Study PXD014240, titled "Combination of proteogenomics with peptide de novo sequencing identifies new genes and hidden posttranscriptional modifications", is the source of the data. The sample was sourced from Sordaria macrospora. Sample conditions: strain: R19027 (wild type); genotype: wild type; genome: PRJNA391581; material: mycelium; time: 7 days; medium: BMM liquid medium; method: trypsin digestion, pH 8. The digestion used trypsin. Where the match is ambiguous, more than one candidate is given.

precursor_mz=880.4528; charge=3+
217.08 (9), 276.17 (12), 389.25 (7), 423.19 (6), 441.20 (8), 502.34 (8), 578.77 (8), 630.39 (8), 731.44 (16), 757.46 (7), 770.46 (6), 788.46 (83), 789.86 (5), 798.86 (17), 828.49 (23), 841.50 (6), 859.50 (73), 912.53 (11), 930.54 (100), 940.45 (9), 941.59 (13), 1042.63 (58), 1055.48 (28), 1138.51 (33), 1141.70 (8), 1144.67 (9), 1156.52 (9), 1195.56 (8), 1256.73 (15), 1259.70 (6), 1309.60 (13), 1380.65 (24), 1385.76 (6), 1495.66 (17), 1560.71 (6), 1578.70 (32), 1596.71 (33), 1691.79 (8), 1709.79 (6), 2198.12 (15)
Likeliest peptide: (pyro)-QLTDPGSIRDENADTIAAGTQLLTR (probable)
Mods: cyclisation to pyroglutamate on the N-terminus; Formula: C110H183N33O42; Calculated monoisotopic mass: 2638.3198 Da; Mass error: +6.3 ppm; Backbone bonds with an ion: 14 of 24; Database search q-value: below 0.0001; Protein match: serine--tRNA ligase (SMACR_09365, A0A8S8ZKW8); Observed mass: 2638.337 Da
Labelled peaks: 276.17 y2, 389.25 y3, 502.34 y4, 630.39 y5, 731.44 y6, 788.46 y7, 859.50 y8, 930.54 y9, 1144.67 y11, 1259.70 y12, 441.20 b4, 1195.56 b11, 1309.60 b12, 1380.65 b13, 1495.66 b14, 1596.71 b15, 798.86 b15^2, 1709.79 b16, 770.46 y7-H2O, 841.50 y8-H2O, 912.53 y9-H2O, 423.19 b4-H2O, 1578.70 b15-H2O, 789.86 b15-H2O^2, 1691.79 b16-H2O, 217.08 int. TD
Apparently also in the isolation window: SGETEDVTIADVVVGIR/2 at m/z 880.46, with 757.46 y7, 828.49 y8, 1042.63 y10, 1141.70 y11, 1256.73 y12, 1385.76 y13